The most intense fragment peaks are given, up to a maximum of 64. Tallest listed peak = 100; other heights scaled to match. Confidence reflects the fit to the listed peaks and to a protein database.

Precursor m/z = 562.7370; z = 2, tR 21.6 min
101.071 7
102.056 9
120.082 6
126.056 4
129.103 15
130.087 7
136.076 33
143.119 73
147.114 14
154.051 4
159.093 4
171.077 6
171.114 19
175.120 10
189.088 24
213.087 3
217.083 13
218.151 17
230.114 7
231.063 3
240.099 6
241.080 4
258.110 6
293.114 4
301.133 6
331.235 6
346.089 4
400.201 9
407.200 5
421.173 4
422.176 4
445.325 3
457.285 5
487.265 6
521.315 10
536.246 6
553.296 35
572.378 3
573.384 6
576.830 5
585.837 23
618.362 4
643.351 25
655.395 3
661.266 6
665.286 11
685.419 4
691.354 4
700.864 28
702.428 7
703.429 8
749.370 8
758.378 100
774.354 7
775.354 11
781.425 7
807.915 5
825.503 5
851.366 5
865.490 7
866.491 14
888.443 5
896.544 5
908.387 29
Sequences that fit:
1) SEGWEEMEK (prob. 99%)
Modifications: none | Calculated monoisotopic mass: 1123.4492 Da | Explained intensity: 19% | Bonds covered: 6 of 8 | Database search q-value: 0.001
Fragment ions: y(1) at 147.114, y(3) at 407.200, y(4) at 536.246, y(5) at 665.286, y(6) at 851.366, y(7) at 908.387, b(2) at 217.083, y(1)-H2O at 129.103, y(1)-NH3 at 130.087, a(2) at 189.088, immonium E at 102.056, immonium W at 159.093

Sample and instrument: Proteolysis: trypsin. Fragment spectra were generated by HCD and measured on Orbitrap Exploris 480.